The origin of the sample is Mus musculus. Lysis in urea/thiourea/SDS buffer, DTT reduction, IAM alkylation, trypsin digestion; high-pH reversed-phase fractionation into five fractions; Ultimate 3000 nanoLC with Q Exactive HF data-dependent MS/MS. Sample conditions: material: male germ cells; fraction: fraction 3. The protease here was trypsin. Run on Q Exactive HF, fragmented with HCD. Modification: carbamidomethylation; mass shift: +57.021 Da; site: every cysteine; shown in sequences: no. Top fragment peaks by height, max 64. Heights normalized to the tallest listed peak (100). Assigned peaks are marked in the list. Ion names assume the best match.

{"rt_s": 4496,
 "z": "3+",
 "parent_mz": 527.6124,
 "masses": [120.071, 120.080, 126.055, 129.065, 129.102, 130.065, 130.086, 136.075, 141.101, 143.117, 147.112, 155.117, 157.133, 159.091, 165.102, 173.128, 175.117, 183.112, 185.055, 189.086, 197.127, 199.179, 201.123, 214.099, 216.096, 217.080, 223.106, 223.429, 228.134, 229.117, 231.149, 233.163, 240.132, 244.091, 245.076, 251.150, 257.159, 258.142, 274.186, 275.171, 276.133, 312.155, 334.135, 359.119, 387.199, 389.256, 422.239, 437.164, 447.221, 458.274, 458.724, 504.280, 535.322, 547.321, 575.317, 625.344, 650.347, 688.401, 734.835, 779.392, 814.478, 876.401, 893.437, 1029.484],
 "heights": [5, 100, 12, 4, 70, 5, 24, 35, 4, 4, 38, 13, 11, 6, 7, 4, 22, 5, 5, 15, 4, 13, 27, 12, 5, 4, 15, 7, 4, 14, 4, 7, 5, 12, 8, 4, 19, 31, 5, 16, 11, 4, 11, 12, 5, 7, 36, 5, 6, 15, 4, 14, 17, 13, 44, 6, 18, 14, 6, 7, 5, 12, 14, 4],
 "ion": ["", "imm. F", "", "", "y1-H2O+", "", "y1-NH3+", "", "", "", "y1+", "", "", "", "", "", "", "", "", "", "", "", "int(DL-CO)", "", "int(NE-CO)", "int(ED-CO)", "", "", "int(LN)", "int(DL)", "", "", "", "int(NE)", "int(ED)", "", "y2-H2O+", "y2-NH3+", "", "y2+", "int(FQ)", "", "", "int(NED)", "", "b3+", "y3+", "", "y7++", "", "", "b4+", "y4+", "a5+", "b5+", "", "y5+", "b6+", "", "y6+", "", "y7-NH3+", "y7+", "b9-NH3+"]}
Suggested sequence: KLFDALNEDLFQK
Est. probability: 0.99
Also possible: none close
Modifications: none | Chemical formula: C73H113N17O22 | Monoisotopic mass: 1579.8246 Da | Error: -5.8 ppm | Bond coverage: 10 of 12 | From protein: Heat shock 70 kDa protein 13 (Hspa13, Q8BM72) | Residues: 368-380 | Protein's organism: Mus musculus | Neutral mass: 1579.815 Da | Order not shown by the fragments: K1-F3